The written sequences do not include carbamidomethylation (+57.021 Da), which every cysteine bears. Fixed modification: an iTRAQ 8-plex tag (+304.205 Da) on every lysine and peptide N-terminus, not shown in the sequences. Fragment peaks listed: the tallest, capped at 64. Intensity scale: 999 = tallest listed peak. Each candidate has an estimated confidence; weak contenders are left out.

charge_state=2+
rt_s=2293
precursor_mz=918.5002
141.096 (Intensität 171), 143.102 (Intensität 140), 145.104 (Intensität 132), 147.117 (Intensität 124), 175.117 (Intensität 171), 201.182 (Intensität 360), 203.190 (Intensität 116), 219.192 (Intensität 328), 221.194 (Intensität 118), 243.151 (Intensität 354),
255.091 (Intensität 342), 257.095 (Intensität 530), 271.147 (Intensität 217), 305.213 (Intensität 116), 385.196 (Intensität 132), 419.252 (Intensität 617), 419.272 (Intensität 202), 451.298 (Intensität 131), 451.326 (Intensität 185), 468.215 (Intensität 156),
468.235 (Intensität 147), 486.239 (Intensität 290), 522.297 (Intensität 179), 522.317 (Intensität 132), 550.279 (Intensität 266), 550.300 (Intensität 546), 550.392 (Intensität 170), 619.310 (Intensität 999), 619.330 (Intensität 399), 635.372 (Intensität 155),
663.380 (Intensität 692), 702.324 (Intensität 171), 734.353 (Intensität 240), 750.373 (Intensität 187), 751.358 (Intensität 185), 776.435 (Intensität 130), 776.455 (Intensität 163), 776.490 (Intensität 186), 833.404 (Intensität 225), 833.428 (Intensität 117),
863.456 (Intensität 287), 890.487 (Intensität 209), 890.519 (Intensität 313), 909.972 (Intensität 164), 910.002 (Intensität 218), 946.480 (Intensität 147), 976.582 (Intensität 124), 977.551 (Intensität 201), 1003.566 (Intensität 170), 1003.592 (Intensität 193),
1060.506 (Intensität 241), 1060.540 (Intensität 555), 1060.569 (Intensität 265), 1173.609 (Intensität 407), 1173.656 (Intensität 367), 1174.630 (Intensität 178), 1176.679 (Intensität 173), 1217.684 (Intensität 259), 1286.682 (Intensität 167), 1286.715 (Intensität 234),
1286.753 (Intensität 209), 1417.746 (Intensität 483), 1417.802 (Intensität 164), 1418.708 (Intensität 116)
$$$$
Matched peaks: y1 at 175.117 | y5 at 619.310 | y6 at 734.353 | y7 at 833.404 | y8 at 946.480 | y9 at 1060.540 | y10 at 1173.609 | y11 at 1286.715 | y12 at 1417.746 | b1 at 419.252 | b2 at 550.300 | b3 at 663.380 | b4 at 776.455 | b5 at 890.519 | b6 at 1003.592 | b8 at 1217.684 | a2 at 522.297 | parent-NH3²⁺ at 910.002 | tag ion at 305.213
What it could be:
  NMLINIVDTSQQR - very high
Elemental formula: C70[13C]7H134N23[15N]O25S | Share of listed intensity explained: 42% | Backbone bonds with an ion: 9 of 12 | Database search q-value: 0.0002 | Source protein: SH3 and multiple ankyrin repeat domains 2 (SHANK2, A0ABI7W471) | Protein positions: 1296-1308 | Taxon: Felis catus | Neutral mass: 1834.986 Da

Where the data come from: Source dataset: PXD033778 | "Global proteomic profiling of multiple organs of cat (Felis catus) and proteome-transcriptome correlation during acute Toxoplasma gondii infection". Sample: Felis catus. Conditions of this sample: time: 7 days post-infection. Proteolytic enzyme: trypsin. Instrument | TripleTOF 5600.